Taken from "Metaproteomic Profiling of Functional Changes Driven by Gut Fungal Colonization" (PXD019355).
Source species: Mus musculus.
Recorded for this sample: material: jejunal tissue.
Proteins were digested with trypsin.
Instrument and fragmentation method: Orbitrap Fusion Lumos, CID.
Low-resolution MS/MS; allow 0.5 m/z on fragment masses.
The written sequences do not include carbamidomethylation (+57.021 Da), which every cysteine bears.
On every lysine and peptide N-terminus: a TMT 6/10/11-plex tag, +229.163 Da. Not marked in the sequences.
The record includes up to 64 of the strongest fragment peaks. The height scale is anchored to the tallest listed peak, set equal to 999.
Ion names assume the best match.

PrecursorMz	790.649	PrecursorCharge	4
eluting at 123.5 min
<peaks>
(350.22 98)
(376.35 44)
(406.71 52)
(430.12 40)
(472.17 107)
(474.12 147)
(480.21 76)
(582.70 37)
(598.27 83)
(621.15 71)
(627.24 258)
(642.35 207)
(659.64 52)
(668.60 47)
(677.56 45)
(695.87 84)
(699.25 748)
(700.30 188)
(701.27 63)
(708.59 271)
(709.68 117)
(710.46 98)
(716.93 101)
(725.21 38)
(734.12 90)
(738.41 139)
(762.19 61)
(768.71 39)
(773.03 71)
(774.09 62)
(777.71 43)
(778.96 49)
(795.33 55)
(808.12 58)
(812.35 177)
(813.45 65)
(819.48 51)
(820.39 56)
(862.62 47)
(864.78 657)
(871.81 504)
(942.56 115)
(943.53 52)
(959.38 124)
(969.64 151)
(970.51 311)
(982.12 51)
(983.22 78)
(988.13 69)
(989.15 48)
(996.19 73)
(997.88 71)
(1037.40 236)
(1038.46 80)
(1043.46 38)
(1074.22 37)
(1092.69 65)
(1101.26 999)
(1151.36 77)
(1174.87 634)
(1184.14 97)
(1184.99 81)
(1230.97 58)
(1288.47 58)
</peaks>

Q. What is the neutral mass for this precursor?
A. 3158.567 Da, from (m/z − 1.00728) × 4.

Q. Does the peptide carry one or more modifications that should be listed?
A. No, there is none to report.

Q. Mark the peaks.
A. y6 2+ = 350.22, y7 2+ = 406.71, y3 = 472.17, y8 2+ = 480.21, y16 3+ = 627.24, y5 = 642.35, y6 = 699.25, y6 isotope = 700.30, y12 2+ = 716.93, y7 = 812.35, y7 isotope = 813.45, b12 2+ = 864.78, y15 2+ = 871.81, b22 3+ = 942.56, y8 = 959.38, b6 = 1037.40, b6 isotope = 1038.46, b15 2+ = 1043.46, b16 2+ = 1101.26, b17 2+ = 1174.87, b18 2+ = 1230.97

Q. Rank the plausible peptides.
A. TYWDLEFPHPVLPNFDFIGGLHCR (prob. 0.99)

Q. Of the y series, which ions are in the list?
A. y3, y5, y6, y7, y8, y12, y15 and y16.

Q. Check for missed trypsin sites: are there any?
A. None.

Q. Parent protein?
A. UDP-glucuronosyltransferase (Ugt2b34, Q8K154), residues 263 to 286.

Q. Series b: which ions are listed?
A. b6, b12, b15, b16, b17, b18 and b22.